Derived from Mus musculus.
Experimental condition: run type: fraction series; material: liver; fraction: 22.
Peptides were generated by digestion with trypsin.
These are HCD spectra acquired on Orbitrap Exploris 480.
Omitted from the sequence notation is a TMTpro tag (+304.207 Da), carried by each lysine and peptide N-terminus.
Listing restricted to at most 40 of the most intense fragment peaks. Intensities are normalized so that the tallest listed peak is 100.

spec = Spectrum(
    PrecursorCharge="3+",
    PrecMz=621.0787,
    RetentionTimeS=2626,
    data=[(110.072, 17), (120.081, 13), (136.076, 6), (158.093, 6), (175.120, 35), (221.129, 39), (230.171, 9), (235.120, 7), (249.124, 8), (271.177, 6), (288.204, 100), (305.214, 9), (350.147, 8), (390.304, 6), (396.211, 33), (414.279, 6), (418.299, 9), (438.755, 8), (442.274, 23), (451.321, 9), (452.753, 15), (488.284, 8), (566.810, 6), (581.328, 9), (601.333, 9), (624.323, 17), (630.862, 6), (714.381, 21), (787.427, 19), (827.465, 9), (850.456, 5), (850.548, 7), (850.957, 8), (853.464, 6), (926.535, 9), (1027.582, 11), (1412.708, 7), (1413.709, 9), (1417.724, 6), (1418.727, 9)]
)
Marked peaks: y1 +K = 451.321, b1 +I = 418.299, a1 = 390.304, Imm-Y = 136.076, tag ion = 305.214
Sequence: IVGLQYKK
Posterior probability: 90%
Not ruled out: none close
Mods: only the fixed ones
Elemental formula: C69[13C]21H152N14[15N]6O20
Monoisotopic mass: 1860.2018 Da
Precursor mass error: +6.7 ppm
Intensity explained: 7%